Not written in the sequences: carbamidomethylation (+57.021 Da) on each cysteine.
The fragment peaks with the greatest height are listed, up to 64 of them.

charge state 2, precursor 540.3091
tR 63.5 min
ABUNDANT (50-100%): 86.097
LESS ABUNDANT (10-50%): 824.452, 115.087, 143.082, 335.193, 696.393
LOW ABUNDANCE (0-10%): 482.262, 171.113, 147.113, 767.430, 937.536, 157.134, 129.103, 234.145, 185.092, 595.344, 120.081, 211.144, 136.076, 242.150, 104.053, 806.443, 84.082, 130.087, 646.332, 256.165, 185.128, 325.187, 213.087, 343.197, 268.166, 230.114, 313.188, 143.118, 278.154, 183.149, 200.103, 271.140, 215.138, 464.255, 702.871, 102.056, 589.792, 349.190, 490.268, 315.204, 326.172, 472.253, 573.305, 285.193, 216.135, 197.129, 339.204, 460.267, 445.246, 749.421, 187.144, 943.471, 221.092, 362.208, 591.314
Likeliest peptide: AALGATLFTSK
Probability correct: 99%
Mass error: +1.3 ppm; Bonds covered: 9 of 10; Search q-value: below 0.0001; Protein match: TonB-dependent receptor (Pden_4382, A1BAA2); Neutral mass: 1078.604 Da; Residues the ladder does not order: none
Labelled peaks: {"147.113": "y1", "234.145": "y2", "335.193": "y3", "482.262": "y4", "595.344": "y5", "696.393": "y6", "767.430": "y7", "824.452": "y8", "937.536": "y9", "143.082": "b2", "256.165": "b3", "313.188": "b4", "129.103": "y1-H2O", "130.087": "y1-NH3", "216.135": "y2-H2O", "464.255": "y4-H2O", "749.421": "y7-H2O", "806.443": "y8-H2O", "460.267": "y9-H2O++", "115.087": "a2", "285.193": "a4", "143.118": "LG-CO internal", "157.134": "AL-CO internal", "171.113": "LG internal", "185.128": "AL internal", "187.144": "TL-CO internal", "197.129": "TL-H2O internal", "215.138": "TL internal", "230.114": "GAT internal", "242.150": "ALG internal", "343.197": "LGAT internal", "362.208": "TLF internal", "84.082": "immonium K-NH3", "86.097": "immonium L/I", "120.081": "immonium F"}

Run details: Material from Paracoccus denitrificans PD1222 was analysed. The study asks how marine Proteobacteria assimilate glyoxylate derived from glycolate, and proposes the β-hydroxyaspartate cycle. The proteome of Paracoccus denitrificans grown on glycolate was compared with growth on succinate, with four replicate cultures per carbon source. Conditions of this sample: strain: PD1222; material: cells; time: mid-exponential phase; extract: SDS lysate, tryptic peptides (SP3). Digestion was done with trypsin. For these measurements the instrument was Q Exactive.